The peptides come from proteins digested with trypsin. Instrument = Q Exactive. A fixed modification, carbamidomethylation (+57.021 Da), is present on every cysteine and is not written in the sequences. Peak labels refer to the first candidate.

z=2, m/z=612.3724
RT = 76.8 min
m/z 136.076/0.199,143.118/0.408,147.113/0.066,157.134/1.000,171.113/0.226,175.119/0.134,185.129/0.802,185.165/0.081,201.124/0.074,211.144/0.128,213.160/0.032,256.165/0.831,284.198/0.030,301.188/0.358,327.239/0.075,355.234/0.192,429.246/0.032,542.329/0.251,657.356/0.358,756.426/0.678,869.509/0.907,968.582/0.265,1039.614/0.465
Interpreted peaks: 147.113: y1 +K; 301.188: y3 +GP; 429.246: y4 +Q; 542.329: y5 +L; 657.356: y6 +D; 756.426: y7 +V; 869.509: y8 +L; 968.582: y9 +V; 1039.614: y10 +A; 185.129: b2 +AI; 256.165: b3 +A; 355.234: b4 +V; 157.134: a2; 327.239: a4; 143.118: internal AV-CO; 171.113: internal AV; 185.165: internal VL-CO; 213.160: internal VL; 284.198: internal IAV
Best candidate: AIAVLVDLQGPK
Certainty: 99%
Could also be: none close
Modifications: none
Chemical formula: C56H98N14O16
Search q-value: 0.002